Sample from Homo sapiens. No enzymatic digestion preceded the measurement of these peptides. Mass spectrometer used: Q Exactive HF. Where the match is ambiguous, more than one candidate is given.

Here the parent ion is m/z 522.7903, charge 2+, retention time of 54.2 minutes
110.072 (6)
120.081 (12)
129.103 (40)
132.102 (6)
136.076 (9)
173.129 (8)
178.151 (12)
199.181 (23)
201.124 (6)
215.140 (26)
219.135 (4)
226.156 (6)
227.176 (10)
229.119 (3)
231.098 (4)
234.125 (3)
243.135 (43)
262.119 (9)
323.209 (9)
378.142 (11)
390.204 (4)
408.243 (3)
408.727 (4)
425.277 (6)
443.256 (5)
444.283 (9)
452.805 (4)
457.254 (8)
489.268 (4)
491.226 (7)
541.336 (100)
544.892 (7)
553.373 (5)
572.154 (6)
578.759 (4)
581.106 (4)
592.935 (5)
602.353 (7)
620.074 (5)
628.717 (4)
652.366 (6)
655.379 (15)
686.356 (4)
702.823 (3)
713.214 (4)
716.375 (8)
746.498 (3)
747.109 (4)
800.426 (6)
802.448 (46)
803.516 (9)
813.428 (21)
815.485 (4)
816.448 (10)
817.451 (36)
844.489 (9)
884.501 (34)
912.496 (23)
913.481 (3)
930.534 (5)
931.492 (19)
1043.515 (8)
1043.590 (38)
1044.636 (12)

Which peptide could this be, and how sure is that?
IEFNPPKTV
Assignment confidence: very high

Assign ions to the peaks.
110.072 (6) unassigned
120.081 (12) imm. F
129.103 (40) unassigned
132.102 (6) unassigned
136.076 (9) unassigned
173.129 (8) unassigned
178.151 (12) unassigned
199.181 (23) unassigned
201.124 (6) y2-H2O
215.140 (26) a2
219.135 (4) y2
226.156 (6) unassigned
227.176 (10) unassigned
229.119 (3) unassigned
231.098 (4) unassigned
234.125 (3) unassigned
243.135 (43) b2
262.119 (9) unassigned
323.209 (9) int(PPK)
378.142 (11) unassigned
390.204 (4) b3
408.243 (3) unassigned
408.727 (4) unassigned
425.277 (6) unassigned
443.256 (5) unassigned
444.283 (9) y4
452.805 (4) unassigned
457.254 (8) unassigned
489.268 (4) unassigned
491.226 (7) unassigned
541.336 (100) y5
544.892 (7) unassigned
553.373 (5) unassigned
572.154 (6) unassigned
578.759 (4) unassigned
581.106 (4) unassigned
592.935 (5) unassigned
602.353 (7) unassigned
620.074 (5) unassigned
628.717 (4) unassigned
652.366 (6) unassigned
655.379 (15) y6
686.356 (4) unassigned
702.823 (3) unassigned
713.214 (4) unassigned
716.375 (8) unassigned
746.498 (3) unassigned
747.109 (4) unassigned
800.426 (6) unassigned
802.448 (46) y7
803.516 (9) unassigned
813.428 (21) unassigned
815.485 (4) unassigned
816.448 (10) unassigned
817.451 (36) unassigned
844.489 (9) unassigned
884.501 (34) unassigned
912.496 (23) unassigned
913.481 (3) y8-H2O
930.534 (5) unassigned
931.492 (19) y8
1043.515 (8) unassigned
1043.590 (38) unassigned
1044.636 (12) unassigned

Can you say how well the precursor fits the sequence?
The m/z should be 522.7898 in theory, so the error is +0.9 ppm.

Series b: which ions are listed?
b2 and b3.

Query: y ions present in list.
y2, y4, y5, y6, y7 and y8.